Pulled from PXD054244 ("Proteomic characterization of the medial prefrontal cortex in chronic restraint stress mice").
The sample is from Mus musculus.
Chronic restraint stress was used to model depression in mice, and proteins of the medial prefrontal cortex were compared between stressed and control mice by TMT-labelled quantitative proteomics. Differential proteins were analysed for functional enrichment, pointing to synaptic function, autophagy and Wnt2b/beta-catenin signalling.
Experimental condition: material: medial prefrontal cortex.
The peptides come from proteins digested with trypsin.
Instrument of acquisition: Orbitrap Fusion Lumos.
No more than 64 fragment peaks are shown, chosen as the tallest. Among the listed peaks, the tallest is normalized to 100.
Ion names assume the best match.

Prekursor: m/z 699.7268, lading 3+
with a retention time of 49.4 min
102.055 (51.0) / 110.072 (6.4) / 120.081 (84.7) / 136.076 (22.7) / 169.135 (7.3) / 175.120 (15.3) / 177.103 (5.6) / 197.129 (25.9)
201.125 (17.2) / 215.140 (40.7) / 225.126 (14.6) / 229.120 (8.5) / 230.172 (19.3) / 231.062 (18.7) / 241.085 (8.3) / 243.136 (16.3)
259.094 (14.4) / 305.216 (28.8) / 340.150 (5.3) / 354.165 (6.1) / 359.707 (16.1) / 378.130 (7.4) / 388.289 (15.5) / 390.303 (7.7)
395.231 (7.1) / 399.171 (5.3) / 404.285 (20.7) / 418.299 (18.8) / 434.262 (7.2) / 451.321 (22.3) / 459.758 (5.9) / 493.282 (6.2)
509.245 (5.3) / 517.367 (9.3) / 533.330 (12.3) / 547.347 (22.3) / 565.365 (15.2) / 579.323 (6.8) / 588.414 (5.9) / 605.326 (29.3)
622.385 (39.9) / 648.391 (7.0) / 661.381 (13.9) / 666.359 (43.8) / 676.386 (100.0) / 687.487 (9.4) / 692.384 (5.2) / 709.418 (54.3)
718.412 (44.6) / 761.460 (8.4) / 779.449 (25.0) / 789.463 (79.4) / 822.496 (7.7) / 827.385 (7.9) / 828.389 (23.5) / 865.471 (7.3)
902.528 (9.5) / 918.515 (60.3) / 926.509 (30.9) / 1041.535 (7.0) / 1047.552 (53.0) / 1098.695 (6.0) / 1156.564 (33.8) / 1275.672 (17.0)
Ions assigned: y1 451.321, y2 565.365, y3 622.385, y4 709.418, y5 822.496, b1 418.299, b2 547.347, b3 676.386, b4 789.463, b5 918.515, b6 1047.552, b8 1275.672, y4-NH3 692.384, a1 390.303, a3 648.391, Imm-E 102.055, intact tag 305.216
Best hit: [TMTpro]-LEELEEIDISGNK[TMTpro]
Probability correct: 99%
Next best: none in contention
Modifications: a TMTpro tag on the N-terminus and a TMTpro tag on K13 | Calculated monoisotopic mass: 2096.1498 Da | Mass error: +4.2 ppm | Share of listed intensity explained: 43% | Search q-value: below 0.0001 | From protein: PH domain leucine-rich repeat-containing protein phosphatase 1 (Phlpp1, Q8CHE4) | Location: 1015-1027